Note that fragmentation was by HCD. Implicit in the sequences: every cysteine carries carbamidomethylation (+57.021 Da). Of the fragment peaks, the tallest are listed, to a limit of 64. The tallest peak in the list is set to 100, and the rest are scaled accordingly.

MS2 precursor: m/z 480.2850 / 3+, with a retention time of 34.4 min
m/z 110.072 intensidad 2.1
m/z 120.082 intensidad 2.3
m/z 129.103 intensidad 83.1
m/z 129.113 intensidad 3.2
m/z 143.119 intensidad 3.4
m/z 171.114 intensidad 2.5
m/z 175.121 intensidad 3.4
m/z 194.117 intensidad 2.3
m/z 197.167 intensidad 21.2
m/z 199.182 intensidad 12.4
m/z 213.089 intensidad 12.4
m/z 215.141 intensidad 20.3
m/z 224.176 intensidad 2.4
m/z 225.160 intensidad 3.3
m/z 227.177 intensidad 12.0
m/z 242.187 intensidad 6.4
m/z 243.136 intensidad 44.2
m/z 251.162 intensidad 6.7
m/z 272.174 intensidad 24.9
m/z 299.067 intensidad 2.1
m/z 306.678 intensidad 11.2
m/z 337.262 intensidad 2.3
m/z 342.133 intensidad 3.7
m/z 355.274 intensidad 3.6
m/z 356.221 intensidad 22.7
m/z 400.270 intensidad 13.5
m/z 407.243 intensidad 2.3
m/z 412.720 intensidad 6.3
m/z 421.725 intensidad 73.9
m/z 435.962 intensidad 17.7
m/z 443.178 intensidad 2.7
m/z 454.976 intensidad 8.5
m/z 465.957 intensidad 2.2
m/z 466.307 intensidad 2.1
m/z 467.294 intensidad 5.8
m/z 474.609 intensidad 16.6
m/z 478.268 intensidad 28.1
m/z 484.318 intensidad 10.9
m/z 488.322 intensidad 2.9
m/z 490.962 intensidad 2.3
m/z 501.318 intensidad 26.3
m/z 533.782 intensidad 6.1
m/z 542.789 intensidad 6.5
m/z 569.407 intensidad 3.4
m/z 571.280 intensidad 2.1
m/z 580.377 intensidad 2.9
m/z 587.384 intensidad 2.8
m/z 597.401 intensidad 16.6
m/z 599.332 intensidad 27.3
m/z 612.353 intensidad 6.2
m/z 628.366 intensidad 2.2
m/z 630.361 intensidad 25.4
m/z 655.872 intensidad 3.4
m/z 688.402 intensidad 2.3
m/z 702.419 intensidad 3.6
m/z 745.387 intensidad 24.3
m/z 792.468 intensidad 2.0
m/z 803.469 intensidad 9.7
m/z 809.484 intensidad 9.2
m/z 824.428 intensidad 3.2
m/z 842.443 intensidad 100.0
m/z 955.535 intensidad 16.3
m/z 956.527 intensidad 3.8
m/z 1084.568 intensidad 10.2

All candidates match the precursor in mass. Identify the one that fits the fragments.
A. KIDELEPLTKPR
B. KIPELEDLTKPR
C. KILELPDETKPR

C, which is KILELPDETKPR.

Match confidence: 99%
Ions assigned:
ion	m/z
imm R	129.113
y1	175.121
IL-28 internal	199.182
PD internal	213.089
LE-28 internal	215.141
b2-18	224.176
b2-17	225.160
IL internal	227.177
b2	242.187
LE internal	243.136
y4^2	251.162
y2	272.174
y5-18^2	306.678
b3-18	337.262
PDE internal	342.133
b3	355.274
ILE internal	356.221
y3	400.270
y7-18^2	412.720
y7^2	421.725
PDET internal	443.178
b4-18	466.307
b4-17	467.294
prec-17^3	474.609
y8^2	478.268
b4	484.318
y4	501.318
y9-18^2	533.782
y9^2	542.789
a5	569.407
PDETK internal	571.280
b5-17	580.377
b5	597.401
y10^2	599.332
y5-18	612.353
y5	630.361
y11^2	655.872
y6	745.387
b7	809.484
y7-18	824.428
y7	842.443
y8	955.535
y9	1084.568